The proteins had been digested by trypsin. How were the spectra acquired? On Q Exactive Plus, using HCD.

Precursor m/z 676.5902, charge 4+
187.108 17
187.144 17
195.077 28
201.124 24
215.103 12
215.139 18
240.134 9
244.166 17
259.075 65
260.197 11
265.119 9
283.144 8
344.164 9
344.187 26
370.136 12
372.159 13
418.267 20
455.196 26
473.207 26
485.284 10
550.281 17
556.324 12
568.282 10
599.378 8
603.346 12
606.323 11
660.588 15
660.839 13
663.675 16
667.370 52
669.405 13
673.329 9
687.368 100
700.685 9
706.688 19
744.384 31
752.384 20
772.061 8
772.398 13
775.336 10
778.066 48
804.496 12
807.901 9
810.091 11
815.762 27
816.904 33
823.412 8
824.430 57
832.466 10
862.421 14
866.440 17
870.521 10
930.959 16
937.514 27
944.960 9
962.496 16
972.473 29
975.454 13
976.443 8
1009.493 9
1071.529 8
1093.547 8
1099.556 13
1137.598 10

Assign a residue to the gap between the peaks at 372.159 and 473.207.
The peaks are 101.048 apart, matching threonine (T) with residue mass 101.048.

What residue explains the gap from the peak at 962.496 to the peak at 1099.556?
The gap is 137.060, which matches histidine (H), residue mass 137.059.

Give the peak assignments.
y2 (260.20), y4 (418.27), y7 (687.37), y7^2+ (344.19), y9 (962.50), y10 (1099.56), y10^2+ (550.28), y13^2+ (752.38), y14^2+ (816.90), y15^2+ (866.44), y16^2+ (930.96), y17^3+ (663.68), y18^3+ (706.69), y19^3+ (744.38), y20^3+ (778.07), y21^3+ (815.76), b2 (259.08), b3 (372.16), b4 (473.21), b8 (972.47), b15^2+ (944.96), y4-NH3^2+ (201.12), y14-H2O^2+ (807.90), b2-CH4SO (195.08), b4-H2O (455.20), b5-H2O (568.28), b14-H2O^2+ (862.42), a3 (344.16), p-CH4SO^4+ (660.59), internal LT-CO (187.14), internal LT (215.14), p-CH4SO^4+ isotope (660.84)

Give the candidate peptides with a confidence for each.
(pyro)-QM(ox)LTLEKEVEEFKHFQPGDASIK (confidence 0.99)

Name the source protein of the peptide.
Dynamin (shi, P27619), residues 298 to 320.

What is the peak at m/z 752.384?
The ion at m/z 752.384 is y13^2+, corresponding to the last 13 residues (EFKHFQPGDASIK), charge 2+.